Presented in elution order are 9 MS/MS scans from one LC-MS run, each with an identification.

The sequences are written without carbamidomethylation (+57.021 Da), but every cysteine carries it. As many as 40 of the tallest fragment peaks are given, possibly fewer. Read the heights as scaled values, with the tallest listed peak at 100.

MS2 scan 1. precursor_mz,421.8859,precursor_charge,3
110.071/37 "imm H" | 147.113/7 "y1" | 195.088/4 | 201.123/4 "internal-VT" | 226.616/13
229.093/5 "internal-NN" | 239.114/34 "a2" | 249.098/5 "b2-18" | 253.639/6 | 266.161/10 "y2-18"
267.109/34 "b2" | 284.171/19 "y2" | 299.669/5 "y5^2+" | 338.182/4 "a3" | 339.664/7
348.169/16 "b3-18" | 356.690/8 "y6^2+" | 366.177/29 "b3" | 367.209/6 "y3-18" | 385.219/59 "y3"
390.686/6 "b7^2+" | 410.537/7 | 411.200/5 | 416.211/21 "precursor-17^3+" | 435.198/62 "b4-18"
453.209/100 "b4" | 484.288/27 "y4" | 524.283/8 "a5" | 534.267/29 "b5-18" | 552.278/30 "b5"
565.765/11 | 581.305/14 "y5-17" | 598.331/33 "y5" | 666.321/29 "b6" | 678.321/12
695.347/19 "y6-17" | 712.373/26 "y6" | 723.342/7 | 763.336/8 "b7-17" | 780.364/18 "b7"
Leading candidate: HEVSVNNVTHK - very high
Modifications: none | Observed mass: 1262.636 Da

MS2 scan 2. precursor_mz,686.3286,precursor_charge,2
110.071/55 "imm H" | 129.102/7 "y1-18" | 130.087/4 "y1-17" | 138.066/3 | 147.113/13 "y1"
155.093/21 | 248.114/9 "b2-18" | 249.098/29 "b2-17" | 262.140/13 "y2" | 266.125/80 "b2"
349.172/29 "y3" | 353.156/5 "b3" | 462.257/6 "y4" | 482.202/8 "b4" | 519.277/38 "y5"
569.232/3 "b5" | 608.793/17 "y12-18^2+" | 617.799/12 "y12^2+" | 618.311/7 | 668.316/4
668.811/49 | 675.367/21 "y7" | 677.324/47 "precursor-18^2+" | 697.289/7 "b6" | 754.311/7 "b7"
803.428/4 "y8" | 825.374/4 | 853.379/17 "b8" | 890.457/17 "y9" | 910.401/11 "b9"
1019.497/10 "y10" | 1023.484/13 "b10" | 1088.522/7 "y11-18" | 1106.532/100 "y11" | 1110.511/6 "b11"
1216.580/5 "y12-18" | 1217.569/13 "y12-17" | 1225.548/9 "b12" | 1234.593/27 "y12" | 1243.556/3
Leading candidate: HQSESQGVGLSDK - very high
Modifications: none | Observed mass: 1370.643 Da

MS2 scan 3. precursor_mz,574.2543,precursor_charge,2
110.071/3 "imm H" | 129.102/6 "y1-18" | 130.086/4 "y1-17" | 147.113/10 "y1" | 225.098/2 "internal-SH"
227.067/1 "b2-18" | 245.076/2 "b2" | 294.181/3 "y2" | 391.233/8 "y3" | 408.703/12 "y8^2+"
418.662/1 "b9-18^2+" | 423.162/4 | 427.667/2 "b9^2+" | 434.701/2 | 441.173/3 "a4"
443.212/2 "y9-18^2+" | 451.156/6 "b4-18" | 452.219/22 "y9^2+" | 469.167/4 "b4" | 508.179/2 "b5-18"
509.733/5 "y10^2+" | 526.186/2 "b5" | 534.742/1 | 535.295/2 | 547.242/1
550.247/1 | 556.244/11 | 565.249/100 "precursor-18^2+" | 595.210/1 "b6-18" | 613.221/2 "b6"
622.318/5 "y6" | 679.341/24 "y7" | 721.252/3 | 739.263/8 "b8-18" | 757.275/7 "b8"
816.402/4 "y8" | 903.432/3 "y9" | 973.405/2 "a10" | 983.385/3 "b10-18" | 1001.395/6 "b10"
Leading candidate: EDSHGSGSPFK - very high
Modifications: none | Observed mass: 1146.494 Da

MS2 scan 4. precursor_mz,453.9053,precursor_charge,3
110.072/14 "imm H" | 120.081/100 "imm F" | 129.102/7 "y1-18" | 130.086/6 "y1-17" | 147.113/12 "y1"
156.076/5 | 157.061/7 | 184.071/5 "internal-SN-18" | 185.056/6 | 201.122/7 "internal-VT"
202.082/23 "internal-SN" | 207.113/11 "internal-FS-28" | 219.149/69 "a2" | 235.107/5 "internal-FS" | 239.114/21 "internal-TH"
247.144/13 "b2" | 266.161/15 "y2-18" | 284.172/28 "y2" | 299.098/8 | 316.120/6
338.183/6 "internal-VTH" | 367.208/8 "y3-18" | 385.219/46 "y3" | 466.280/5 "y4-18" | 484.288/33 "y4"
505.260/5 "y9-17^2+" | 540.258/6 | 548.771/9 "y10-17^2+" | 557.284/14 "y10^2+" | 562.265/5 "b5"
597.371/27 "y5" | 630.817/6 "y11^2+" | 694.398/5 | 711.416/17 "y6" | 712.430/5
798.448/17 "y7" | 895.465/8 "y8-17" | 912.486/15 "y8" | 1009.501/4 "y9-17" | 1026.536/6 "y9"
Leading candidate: VFSNNSNLVTHK - very high
Modifications: none | Observed mass: 1358.694 Da

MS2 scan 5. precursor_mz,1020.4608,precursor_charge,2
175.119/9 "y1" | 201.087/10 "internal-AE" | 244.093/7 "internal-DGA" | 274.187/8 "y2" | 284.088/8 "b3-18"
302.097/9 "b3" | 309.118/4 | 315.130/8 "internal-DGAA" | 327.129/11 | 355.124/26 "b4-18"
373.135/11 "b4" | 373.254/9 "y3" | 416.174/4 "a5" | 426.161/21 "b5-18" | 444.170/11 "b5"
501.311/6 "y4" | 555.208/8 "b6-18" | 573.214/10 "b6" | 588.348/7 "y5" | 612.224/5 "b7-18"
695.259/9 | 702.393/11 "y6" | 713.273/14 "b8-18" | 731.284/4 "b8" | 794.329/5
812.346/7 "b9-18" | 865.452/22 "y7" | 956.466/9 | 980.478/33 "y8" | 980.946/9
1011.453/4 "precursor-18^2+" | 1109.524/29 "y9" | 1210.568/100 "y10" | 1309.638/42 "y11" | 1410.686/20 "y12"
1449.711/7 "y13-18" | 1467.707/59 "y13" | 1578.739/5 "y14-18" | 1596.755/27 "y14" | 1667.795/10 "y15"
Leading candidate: EDGAAEGTVTEDYNSQVVR - very high
Modifications: none | Observed mass: 2038.907 Da

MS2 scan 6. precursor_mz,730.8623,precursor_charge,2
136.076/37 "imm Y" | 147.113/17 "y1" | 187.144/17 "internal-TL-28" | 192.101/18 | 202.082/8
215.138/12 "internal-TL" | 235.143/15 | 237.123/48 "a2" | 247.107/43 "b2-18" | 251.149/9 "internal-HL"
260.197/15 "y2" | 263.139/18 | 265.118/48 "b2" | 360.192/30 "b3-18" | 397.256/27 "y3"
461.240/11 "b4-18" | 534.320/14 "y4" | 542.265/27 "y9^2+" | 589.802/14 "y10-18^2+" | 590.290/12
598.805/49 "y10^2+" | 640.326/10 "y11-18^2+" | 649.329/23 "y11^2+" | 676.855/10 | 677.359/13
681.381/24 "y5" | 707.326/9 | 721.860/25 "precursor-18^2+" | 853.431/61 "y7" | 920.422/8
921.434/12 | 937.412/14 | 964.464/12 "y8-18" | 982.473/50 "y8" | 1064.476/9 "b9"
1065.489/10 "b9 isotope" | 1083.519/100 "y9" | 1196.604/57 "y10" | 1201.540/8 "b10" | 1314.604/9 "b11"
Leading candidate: YTLTEGDFHHLK - very high
Modifications: none | Observed mass: 1459.710 Da

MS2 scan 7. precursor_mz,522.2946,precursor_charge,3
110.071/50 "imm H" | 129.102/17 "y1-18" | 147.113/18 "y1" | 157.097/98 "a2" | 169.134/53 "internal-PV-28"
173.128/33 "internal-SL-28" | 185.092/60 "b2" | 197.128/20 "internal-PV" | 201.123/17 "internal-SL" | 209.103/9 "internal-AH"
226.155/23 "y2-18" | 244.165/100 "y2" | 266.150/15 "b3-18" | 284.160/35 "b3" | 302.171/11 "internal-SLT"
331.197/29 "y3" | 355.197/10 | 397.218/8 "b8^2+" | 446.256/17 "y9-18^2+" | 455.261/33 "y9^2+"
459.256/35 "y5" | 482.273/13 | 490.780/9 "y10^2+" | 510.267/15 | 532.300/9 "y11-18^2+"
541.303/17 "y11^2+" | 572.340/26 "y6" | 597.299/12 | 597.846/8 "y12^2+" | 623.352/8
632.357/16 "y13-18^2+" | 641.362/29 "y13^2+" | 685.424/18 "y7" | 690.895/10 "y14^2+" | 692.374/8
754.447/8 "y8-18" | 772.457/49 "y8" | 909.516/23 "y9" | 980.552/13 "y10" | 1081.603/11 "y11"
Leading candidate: SPVSLTAHSLIGASPK - very high
Modifications: none | Observed mass: 1563.862 Da

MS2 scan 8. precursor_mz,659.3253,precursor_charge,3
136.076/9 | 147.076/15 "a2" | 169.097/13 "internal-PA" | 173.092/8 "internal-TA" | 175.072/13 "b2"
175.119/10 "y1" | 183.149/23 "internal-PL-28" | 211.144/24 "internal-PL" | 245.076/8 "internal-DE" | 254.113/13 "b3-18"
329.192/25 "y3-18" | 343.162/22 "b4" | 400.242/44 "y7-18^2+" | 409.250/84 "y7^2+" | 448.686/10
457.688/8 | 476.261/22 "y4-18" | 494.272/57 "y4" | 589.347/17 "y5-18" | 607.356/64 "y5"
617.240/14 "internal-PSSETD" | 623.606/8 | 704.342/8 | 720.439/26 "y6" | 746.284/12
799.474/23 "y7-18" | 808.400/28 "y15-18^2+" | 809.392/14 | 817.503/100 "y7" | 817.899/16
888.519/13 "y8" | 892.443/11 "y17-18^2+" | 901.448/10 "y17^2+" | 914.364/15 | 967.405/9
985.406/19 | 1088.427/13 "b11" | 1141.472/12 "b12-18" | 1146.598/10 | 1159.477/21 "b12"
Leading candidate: SSPAPSSETDEAPLIFTAR - high
Modifications: none | Observed mass: 1974.954 Da

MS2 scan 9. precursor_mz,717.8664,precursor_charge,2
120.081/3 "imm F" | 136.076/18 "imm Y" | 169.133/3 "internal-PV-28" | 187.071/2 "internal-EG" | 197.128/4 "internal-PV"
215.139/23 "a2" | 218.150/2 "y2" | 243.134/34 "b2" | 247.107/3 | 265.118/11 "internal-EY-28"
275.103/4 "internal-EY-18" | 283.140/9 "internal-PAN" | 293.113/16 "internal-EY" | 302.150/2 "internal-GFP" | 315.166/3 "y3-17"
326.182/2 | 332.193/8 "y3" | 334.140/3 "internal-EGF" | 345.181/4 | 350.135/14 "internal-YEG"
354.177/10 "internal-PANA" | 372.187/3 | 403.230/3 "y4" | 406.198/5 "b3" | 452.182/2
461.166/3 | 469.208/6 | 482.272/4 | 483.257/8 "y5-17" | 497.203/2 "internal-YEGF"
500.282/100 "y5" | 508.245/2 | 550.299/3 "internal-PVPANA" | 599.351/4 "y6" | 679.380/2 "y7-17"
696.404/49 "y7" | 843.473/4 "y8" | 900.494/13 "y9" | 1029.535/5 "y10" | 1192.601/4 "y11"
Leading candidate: LEYEGFPVPANAK - very high
Modifications: none | Observed mass: 1433.718 Da

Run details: Sample conditions: run type: standard. The technique used to fragment the peptides was HCD. Sample: chemically synthesised peptides.